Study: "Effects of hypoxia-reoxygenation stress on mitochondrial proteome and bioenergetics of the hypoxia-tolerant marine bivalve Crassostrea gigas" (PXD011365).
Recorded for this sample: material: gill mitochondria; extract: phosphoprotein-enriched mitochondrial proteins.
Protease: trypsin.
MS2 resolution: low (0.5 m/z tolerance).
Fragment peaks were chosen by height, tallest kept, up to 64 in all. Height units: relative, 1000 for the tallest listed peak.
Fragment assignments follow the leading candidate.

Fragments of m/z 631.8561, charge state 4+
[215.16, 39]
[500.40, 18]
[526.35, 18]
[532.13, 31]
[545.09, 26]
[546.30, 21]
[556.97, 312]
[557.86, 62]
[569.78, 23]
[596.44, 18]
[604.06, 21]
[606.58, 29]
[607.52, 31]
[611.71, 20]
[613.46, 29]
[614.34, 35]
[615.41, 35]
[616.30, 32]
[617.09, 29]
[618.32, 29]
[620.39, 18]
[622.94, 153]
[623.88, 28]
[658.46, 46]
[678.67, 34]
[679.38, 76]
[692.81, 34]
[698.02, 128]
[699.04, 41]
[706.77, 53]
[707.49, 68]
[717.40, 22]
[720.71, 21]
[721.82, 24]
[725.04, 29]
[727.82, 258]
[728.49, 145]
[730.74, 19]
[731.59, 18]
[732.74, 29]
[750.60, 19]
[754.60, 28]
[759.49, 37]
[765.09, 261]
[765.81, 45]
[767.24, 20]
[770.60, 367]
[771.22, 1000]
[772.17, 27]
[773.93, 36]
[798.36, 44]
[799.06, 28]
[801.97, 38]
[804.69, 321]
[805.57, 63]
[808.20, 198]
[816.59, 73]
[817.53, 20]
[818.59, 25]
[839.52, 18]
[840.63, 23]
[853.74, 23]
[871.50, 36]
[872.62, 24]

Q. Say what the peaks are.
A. {"215.16": "b2", "556.97": "y10^2", "622.94": "b16^3", "658.46": "y6", "698.02": "b12-H2O^2", "727.82": "y19^3", "728.49": "y13^2", "771.22": "y20^3", "804.69": "y21^3", "871.50": "y8", "872.62": "y8+i"}

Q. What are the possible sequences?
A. LTEFNTLLHVEDIKNVIADVIK
Estimated confidence: 0.99

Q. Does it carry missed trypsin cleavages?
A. The peptide has 1, after K14.